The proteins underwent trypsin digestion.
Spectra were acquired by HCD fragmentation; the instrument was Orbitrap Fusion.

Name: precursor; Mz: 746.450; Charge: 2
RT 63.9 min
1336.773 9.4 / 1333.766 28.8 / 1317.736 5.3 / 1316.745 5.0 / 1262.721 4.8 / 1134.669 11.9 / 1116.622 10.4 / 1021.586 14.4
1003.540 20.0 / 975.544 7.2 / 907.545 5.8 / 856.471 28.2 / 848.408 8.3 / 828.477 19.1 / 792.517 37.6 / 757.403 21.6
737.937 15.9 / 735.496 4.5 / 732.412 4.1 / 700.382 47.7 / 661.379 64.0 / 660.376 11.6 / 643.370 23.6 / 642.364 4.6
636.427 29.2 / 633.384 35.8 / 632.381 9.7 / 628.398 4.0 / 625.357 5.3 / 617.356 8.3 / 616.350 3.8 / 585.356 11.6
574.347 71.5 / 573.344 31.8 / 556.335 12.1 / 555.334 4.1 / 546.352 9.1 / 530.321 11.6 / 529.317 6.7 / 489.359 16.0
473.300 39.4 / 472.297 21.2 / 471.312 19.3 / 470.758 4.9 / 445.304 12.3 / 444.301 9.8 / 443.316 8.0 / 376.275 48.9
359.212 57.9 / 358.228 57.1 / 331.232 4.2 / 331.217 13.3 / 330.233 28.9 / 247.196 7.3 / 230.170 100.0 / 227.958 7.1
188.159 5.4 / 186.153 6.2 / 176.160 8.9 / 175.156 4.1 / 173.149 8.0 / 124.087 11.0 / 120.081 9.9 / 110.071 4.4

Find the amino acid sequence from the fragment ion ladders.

The precursor, m/z 746.450 with charge state 2+, has neutral mass 1490.885 Da.

y series | from C-terminus | start H2O + H+ (19.018):
y1 376.275: +357.257 = K(+229.16)
y2 489.359: +113.084 = L/I
y3 636.427: +147.068 = F
y4 735.496: +99.069 = V
y5 792.517: +57.021 = G
y6 907.545: +115.028 = maybe D
y7 1021.586: +114.041 = N
y8 1134.669: +113.083 = L/I
Taking the last y ion from MH+ leaves 357.22 = Q with the terminal +229.16

Reading the b ions from the N-terminus, with a proton (1.007) as the start:
b1 358.228: +357.221 = Q with the terminal +229.16
b2 471.312: +113.084 = L/I
b3 585.356: +114.044 = N
b4 700.382: +115.026 = maybe D
b5 757.403: +57.021 = G
b6 856.471: +99.068 = V
b7 1003.540: +147.069 = F
b8 1116.622: +113.082 = L/I
From the end of the b ladder to the whole peptide (MH+, less water): 357.26 = K(+229.16)

Together the steps give [+229.1629]-QLN<115.026>GVFLK[+229.1629], with each open stretch written as its mass. Mass does not tell L from I, so L stands for either.

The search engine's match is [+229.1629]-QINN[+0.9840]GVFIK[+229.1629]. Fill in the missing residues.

115.026 Da is N[+0.9840], whose residues add up to 115.027.
The whole peptide comes to 1490.886 Da, against 1490.885 measured.

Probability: 99%
Identified fragments: 120.081 is imm. F | 230.170 is intact tag | 330.233 is a1 | 358.228 is b1 | 376.275 is y1 | 443.316 is a2 | 471.312 is b2 | 489.359 is y2 | 585.356 is b3 | 636.427 is y3 | 700.382 is b4 | 735.496 is y4 | 737.937 is prec-NH3^2+ | 757.403 is b5 | 792.517 is y5 | 828.477 is a6 | 856.471 is b6 | 907.545 is y6 | 975.544 is a7 | 1003.540 is b7 | 1021.586 is y7 | 1116.622 is b8 | 1134.669 is y8